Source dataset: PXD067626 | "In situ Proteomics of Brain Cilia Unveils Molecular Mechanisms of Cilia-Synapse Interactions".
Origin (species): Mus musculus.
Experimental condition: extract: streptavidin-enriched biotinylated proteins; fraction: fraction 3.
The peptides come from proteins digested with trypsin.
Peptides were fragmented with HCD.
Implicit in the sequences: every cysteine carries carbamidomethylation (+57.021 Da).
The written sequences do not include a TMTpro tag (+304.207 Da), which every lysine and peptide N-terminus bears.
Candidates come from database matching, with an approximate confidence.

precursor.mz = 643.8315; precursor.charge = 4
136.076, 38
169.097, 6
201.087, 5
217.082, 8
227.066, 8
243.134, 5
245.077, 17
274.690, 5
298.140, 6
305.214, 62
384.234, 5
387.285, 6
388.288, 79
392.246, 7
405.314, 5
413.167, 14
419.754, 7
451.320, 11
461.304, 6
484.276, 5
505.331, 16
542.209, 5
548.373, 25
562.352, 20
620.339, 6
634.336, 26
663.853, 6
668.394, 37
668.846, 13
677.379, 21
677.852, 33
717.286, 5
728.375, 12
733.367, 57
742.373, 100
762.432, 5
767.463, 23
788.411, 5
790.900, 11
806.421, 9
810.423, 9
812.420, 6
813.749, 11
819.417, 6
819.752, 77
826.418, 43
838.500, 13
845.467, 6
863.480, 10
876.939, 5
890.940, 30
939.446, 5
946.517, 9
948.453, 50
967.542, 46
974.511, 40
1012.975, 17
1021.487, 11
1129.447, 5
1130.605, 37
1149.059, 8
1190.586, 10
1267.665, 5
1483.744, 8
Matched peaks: b10^2 at 742.373, b16^3 at 819.752, cleaved tag at 305.214, b10-H2O^2 at 733.367, b14^2 at 948.453, b6 at 967.542, b12^2 at 826.418, y6-H2O at 974.511, imm(Y) at 136.076, b3 at 668.394, b7 at 1130.605, b9^2 at 677.852, b13^2 at 890.940, b8^2 at 634.336, y2 at 548.373, b4 at 767.463, internal DEK at 677.379, internal EK at 562.352, b15^2 at 1012.975, internal ED at 245.077, b2 at 505.331, internal PAED at 413.167, b9-H2O^2 at 668.846, b5 at 838.500, b11^2 at 790.900, internal EDEK at 806.421, internal ED-H2O at 227.066, b10 at 1483.744, internal SE at 217.082, b1 at 392.246, internal EPA at 298.140, internal PA at 169.097, b8 at 1267.665, internal AE at 201.087, y2^2 at 274.690, b14-H2O^2 at 939.446, internal PAEDE at 542.209
Peptide matches:
- SLYVAEYHSEPAEDEKP (0.99)
Mods: only the fixed ones; Calculated monoisotopic mass: 2571.2990 Da; Precursor mass error: -0.8 ppm; Explained intensity: 78%; Bonds covered: 16 of 16; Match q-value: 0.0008; Protein match: Probable ATP-dependent RNA helicase DDX6 (Ddx6, P54823); Protein positions: 467-483; Taxon: Mus musculus; Order not fixed by the main ion series: none